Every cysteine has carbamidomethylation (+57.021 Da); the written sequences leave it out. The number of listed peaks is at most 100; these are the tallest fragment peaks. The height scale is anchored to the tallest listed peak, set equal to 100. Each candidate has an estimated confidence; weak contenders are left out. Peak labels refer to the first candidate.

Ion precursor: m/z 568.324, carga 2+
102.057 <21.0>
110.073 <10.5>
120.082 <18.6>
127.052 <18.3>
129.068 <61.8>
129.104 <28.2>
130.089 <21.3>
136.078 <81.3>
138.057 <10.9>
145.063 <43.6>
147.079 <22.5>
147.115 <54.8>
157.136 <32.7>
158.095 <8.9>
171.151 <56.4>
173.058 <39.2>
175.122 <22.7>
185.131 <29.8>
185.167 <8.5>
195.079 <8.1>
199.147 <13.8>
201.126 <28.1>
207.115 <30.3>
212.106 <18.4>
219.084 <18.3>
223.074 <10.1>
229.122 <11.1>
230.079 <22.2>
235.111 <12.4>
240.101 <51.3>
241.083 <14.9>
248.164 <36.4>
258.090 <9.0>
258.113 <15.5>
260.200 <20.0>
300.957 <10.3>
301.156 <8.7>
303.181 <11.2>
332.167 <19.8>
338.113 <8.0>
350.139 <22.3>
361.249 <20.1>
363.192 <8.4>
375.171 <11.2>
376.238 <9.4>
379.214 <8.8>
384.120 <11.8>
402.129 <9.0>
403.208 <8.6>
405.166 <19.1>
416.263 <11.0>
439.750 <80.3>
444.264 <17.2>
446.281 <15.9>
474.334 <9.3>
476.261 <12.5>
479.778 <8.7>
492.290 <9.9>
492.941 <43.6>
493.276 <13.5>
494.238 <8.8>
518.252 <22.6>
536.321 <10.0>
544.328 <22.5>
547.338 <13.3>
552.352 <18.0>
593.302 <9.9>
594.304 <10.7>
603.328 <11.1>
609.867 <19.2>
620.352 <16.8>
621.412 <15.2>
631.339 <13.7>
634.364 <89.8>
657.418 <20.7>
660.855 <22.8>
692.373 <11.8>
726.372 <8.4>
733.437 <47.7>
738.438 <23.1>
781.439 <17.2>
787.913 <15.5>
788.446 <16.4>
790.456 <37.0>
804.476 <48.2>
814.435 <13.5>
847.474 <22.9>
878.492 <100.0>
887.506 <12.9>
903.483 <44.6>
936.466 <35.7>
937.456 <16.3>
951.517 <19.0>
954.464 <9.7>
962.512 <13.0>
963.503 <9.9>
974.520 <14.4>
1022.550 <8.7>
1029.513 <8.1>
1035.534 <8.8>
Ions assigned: 147.115 (y1 +K); 248.164 (y2 +T); 361.249 (y3 +I); 492.290 (y4 +M); 620.352 (y5 +Q); 733.437 (y6 +L); 804.476 (y7 +A); 951.517 (y8 +M(+15.99)); 476.261 (y8^2); 1022.550 (y9 +A); 185.131 (b2 +LA); 332.167 (b3 +M(+15.99)); 403.208 (b4 +A); 129.104 (y1-H2O); 130.089 (y1-NH3); 603.328 (y5-NH3); 444.264 (y8-CH4SO^2); 157.136 (a2); 536.321 (p-CH4SO^2)
Assignment: LAM(+15.99)ALQMITK
How sure: 99%
Mods: oxidation on M3 | Monoisotopic mass: 1134.6141 Da | Matched intensity: 21% | Bond coverage: 9 of 9 | Residues whose order the peaks leave open: none
Another precursor seems to contribute: YADMLQIGAR, 2+, precursor 569.30. Ions: 175.122 (y1); 235.111 (b2); 303.181 (y3); 350.139 (b3); 544.328 (y5); 657.418 (y6); 903.483 (y8); 974.520 (y9)

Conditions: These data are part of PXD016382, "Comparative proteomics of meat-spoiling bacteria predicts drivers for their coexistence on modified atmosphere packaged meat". The digest was prepared with trypsin. Precursors were fragmented using HCD; instrument: Q Exactive HF-X.